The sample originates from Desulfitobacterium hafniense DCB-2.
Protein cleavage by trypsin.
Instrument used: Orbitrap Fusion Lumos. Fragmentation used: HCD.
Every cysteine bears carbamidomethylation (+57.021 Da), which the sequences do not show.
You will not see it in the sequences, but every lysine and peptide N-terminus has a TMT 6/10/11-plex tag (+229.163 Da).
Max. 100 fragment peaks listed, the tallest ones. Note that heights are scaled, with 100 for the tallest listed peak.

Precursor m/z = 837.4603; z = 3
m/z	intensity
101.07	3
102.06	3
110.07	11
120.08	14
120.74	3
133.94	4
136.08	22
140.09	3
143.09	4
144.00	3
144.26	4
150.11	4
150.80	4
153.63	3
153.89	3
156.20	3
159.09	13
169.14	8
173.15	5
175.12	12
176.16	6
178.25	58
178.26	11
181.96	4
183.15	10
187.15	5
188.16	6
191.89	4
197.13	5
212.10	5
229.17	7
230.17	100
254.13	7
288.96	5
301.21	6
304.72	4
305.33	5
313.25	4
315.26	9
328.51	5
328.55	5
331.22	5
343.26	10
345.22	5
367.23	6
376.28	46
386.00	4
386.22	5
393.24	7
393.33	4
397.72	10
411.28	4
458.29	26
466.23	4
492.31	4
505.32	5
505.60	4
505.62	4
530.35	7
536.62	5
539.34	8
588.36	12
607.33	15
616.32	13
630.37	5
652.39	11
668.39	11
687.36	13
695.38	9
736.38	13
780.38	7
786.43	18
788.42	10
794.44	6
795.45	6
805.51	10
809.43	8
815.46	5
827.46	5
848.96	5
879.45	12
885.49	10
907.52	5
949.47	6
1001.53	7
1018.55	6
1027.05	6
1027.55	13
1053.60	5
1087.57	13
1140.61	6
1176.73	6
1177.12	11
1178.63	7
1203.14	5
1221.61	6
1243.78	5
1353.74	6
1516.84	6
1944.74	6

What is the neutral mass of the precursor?
A neutral mass of 2509.359 Da follows from (m/z − 1.00728) × 3.

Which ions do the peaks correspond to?
mz,ion
230.17,tag ion
376.28,y1
458.29,b2
136.08,imm. Y
120.08,imm. F
1027.55,y15++ 13C
159.09,imm. W
652.39,y3
343.26,b1
788.42,b5
315.26,a1
1001.53,b7
1140.61,b8-NH3
1353.74,y9
1027.05,y15++
815.46,y4
505.32,y2
102.06,imm. E
101.07,imm. Q

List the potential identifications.
IDWGSVNRPIAQEYFEK [99%]

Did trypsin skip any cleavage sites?
The peptide contains none.